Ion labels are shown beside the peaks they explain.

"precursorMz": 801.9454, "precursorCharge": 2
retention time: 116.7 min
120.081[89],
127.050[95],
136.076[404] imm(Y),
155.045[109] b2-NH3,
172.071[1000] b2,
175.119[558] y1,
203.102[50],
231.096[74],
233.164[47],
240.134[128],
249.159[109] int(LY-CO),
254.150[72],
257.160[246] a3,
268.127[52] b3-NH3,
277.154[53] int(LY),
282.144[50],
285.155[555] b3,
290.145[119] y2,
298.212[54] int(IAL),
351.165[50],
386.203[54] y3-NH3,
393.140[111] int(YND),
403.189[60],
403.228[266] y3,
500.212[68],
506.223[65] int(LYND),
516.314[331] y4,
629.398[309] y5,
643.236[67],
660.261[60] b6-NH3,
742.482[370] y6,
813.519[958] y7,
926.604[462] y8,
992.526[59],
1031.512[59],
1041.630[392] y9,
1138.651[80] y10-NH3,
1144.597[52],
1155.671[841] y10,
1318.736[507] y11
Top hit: GNLYNDIALLILDR, probability 99%
Mods: none
Molecular formula: C72H119N19O22
Calculated monoisotopic mass: 1601.8777 Da
Precursor mass error: -0.9 ppm
Intensity explained: 89%
Bond coverage: 12 of 13
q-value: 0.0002
Neutral mass: 1601.876 Da

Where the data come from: This one is from Tenebrio molitor. Sample conditions: material: ovary; time: 1 days post-eclosion. Protease: trypsin. Recorded with HCD fragmentation (instrument: Q Exactive HF).